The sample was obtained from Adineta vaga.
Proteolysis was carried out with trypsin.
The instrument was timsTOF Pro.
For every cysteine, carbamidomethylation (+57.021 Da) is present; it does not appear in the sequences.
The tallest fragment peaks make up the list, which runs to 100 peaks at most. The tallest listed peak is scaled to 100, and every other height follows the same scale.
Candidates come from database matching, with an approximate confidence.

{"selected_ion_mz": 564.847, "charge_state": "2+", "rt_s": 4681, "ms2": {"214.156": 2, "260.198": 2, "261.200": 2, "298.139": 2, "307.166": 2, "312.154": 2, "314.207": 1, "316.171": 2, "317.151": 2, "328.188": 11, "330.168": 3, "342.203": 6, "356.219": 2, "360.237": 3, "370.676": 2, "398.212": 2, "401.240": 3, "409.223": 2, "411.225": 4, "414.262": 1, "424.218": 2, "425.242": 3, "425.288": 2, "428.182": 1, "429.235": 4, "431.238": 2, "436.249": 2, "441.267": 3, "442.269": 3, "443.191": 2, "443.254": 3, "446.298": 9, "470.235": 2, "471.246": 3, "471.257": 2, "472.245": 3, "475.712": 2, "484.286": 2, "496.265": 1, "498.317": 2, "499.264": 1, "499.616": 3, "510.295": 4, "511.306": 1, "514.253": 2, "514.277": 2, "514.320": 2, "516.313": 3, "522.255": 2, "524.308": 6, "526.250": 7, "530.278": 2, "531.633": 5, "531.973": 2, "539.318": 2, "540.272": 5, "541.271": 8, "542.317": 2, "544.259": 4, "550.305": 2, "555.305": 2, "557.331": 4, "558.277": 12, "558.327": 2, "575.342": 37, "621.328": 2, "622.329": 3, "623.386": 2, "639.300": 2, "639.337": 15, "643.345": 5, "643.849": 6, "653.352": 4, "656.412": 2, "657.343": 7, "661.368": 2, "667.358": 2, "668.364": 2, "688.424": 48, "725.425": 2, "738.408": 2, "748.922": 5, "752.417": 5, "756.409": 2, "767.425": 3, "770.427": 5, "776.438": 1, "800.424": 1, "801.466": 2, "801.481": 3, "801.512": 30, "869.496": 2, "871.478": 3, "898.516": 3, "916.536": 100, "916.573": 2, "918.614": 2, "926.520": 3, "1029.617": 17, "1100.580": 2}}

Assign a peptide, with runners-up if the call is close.
VLDLIESVIK
Confidence in the match: 0.99

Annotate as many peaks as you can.
260.198 y2, 312.154 int. IES-H2O, 328.188 b3, 330.168 int. IES, 342.203 int. LDL, 356.219 int. LIE, 429.235 int. IESV, 441.267 b4, 443.254 int. LIES, 446.298 y4, 471.246 int. DLIE, 557.331 y5-H2O, 575.342 y5, 688.424 y6, 752.417 b7-H2O, 770.427 b7, 801.512 y7, 869.496 b8, 898.516 y8-H2O, 916.536 y8, 1029.617 y9

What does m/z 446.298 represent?
The signal at m/z 446.298 is annotated y4: the last 4 residues (SVIK), charge 1+.

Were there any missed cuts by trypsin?
No.

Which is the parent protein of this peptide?
Uncharacterized protein (XAT740_LOCUS25073, A0A814YDJ8, Adineta ricciae), residues 34 to 43; the same sequence is also encoded elsewhere (other genes: 7).

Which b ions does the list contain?
b3, b4, b7 and b8.